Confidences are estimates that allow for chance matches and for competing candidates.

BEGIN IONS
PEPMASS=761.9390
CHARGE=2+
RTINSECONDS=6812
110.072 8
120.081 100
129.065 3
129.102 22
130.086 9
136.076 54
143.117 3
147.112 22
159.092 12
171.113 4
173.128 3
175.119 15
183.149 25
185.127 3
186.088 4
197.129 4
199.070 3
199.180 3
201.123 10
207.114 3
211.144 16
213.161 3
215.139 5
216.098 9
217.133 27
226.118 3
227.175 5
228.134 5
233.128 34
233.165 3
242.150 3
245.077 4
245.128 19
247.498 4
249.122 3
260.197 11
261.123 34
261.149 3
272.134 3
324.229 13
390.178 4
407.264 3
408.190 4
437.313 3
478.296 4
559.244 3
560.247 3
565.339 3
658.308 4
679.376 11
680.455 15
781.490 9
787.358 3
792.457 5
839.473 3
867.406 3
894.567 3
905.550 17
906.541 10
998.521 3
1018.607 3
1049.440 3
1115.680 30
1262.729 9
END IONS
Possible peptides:
#1 YPFPILINSAFLK | 0.99
Calculated monoisotopic mass: 1521.8595 Da
Error: +2.6 ppm
Share of listed intensity explained: 72%
Bonds covered: 10 of 12
Interpreted peaks:
* 120.081 = imm F
* 136.076 = imm Y
* 261.123 = b2
* 233.128 = a2
* 1115.680 = y10
* 217.133 = internal PF-CO
* 183.149 = internal PI-CO
* 129.102 = y1-H2O
* 147.112 = y1
* 245.128 = internal PF
* 905.550 = y8
* 211.144 = internal PI
* 324.229 = internal PIL
* 679.376 = y6
* 260.197 = y2
* 130.086 = y1-NH3
* 228.134 = internal IN
* 792.457 = y7
* 227.175 = internal IL
* 408.190 = b3
* 478.296 = y4
* 390.178 = b3-H2O
* 199.180 = internal IL-CO
* 437.313 = internal PILI
* 565.339 = y5
* 407.264 = y3

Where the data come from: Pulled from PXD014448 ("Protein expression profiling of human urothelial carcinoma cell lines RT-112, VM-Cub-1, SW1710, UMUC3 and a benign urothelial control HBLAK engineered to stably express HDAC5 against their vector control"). Sample from Homo sapiens. The study examines how stable lentiviral overexpression of HDAC5 changes the proteome of four urothelial carcinoma cell lines (RT112, VM-Cub-1, SW1710, UM-UC-3), each compared with its vector-only control. A benign immortalized urothelial cell line (HBLAK) with vector only was included as a non-cancerous reference. Sample details: strain: RT-112; material: cultured cells; genotype: HDAC5 overexpression (lentiviral); health: urothelial carcinoma; medium: DMEM GlutaMAX with 10% fetal calf serum. Digestion: trypsin. Spectra were recorded on Q Exactive using HCD fragmentation.